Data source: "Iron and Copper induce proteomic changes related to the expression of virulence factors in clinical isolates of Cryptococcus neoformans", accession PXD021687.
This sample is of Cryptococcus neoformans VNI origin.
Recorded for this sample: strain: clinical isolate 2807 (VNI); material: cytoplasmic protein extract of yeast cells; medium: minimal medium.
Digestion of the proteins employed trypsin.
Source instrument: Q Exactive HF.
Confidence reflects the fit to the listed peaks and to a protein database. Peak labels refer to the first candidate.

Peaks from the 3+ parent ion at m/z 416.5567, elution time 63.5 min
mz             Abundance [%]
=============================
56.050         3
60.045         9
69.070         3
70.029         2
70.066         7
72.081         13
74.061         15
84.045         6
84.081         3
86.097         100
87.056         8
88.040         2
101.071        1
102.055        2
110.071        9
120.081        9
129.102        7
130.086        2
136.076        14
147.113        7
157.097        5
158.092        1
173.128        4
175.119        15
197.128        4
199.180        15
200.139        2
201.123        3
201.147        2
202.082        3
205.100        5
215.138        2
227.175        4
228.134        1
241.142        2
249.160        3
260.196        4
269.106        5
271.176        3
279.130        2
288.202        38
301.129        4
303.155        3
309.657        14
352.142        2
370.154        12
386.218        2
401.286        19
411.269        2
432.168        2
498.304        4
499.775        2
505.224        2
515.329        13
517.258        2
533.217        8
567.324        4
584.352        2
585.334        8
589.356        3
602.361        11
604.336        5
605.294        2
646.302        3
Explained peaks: 60.045: imm. S, 74.061: a1, 86.097: imm. L/I, 87.056: imm. N, 110.071: imm. H, 136.076: imm. Y, 158.092: y1-NH3, 173.128: int IS-CO, 175.119: y1, 199.180: int IL-CO, 200.139: int NI-CO, 201.123: int IS, 201.147: y3 2+, 202.082: int SN, 205.100: a2, 227.175: int IL, 228.134: int NI, 269.106: int MH, 271.176: y2-NH3, 288.202: y2, 301.129: int HY, 352.142: b3-H2O, 370.154: b3, 401.286: y3, 432.168: int MHY, 498.304: y4-NH3, 499.775: y8-NH3 2+, 505.224: a4, 515.329: y4, 533.217: b4, 584.352: y5-H2O, 585.334: y5-NH3, 602.361: y5, 646.302: b5
Proposed peptide: TMHYISNILR
Probability: 99%
Next best: none
Modifications: none
Molecular formula: C55H90N16O15S
Theoretical neutral mass: 1246.6492 Da
Share of listed intensity explained: 74%
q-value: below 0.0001
Protein match: Glycogen debranching enzyme (CNAG_04879, J9VS96)
Precursor neutral mass: 1246.648 Da
Residues whose order the peaks leave open: T1-H3